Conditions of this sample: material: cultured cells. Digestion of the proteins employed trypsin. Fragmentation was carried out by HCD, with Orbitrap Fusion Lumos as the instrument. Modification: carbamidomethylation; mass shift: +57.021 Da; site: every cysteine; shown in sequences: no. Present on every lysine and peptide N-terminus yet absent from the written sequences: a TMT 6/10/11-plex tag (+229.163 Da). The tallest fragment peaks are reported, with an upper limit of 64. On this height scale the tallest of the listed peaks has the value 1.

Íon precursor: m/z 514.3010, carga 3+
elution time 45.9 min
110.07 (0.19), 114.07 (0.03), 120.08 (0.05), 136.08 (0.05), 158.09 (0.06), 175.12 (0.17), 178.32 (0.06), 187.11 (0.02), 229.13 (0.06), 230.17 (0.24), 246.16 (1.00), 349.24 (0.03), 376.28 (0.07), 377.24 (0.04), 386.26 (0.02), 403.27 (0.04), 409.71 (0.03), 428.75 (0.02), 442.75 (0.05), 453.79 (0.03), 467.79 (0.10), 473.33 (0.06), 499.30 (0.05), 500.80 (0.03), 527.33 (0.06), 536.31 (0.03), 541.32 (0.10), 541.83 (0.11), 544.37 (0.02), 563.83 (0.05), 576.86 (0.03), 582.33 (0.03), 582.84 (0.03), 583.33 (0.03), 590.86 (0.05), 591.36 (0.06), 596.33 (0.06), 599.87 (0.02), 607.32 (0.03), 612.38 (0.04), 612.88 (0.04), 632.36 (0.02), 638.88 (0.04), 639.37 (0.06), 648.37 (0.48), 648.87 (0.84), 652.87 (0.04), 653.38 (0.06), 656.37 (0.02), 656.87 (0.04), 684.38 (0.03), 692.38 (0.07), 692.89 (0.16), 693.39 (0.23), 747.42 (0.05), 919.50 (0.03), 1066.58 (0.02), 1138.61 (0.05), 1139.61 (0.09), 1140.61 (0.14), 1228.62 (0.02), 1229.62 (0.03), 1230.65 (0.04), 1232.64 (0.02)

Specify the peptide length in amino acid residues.
9 residues.

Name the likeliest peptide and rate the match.
#1 FAKEFVDAR [firm]

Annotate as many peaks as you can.
175.12: y1 | 246.16: y2 | 607.32: y5 | 582.84: y8 2+ | 377.24: b1 | 403.27: b3 2+ | 467.79: b4 2+ | 541.32: b5 2+ | 590.86: b6 2+ | 648.37: b7 2+ | 158.09: y1-NH3 | 229.13: y2-NH3 | 639.37: b7-H2O 2+ | 349.24: a1 | 120.08: imm F | 230.17: tag ion | 541.83: b5 2+ iso1 | 591.36: b6 2+ iso1

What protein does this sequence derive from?
Protein Wnt-5a (WNT5A, P41221), residues 192 to 200; number of other genes with the same peptide: 1.

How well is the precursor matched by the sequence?
From the calculated m/z, 514.3011, an error of -0.2 ppm follows.

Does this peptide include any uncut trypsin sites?
Missed cleavages: 1; C-terminal to K3.